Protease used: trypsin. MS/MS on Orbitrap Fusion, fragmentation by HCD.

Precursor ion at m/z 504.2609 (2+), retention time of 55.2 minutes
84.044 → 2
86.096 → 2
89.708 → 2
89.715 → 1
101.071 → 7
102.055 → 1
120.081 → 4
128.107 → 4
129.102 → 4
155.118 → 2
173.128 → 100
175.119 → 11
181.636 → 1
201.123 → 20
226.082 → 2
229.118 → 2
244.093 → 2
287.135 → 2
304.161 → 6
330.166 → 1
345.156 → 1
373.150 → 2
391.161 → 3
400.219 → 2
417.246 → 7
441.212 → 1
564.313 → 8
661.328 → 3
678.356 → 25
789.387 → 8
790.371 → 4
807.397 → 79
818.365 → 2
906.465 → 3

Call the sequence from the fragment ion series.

For the precursor at m/z 504.2609 in charge state 2+, the neutral mass is 1006.507 Da.

Reading from the C-terminal end, the y series starts at water plus a proton (19.018):
y1 175.119: +156.101 = R
y2 304.161: +129.042 = E
y3 417.246: +113.085 = L/I
y4 564.313: +147.067 = F
y5 678.356: +114.043 = N
y6 807.397: +129.041 = E
y7 906.465: +99.068 = V
Mass difference, last y ion to MH+: 101.05 = T

b ladder from the N-terminus, baseline proton = 1.007:
b2 201.123: +200.116 = a gap, perhaps L/I + S, or T + V
b3 330.166: +129.043 = E

Sequence matched: TVENFLER (theoretical mass 1006.508 Da). The mass differences alone cannot distinguish L from I.

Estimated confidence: almost certain
Fragment assignments:
imm E-H2O: 84.044
imm L/I: 86.096
imm E: 102.055
imm F: 120.081
a2: 173.128
y1: 175.119
b2: 201.123
int(EN-H2O): 226.082
int(VE): 229.118
int(EN): 244.093
y2-NH3: 287.135
y2: 304.161
b3: 330.166
int(ENF-H2O): 373.150
int(ENF): 391.161
y3-NH3: 400.219
y3: 417.246
y4: 564.313
y5-NH3: 661.328
y5: 678.356
y6-H2O: 789.387
y6-NH3: 790.371
y6: 807.397
y7: 906.465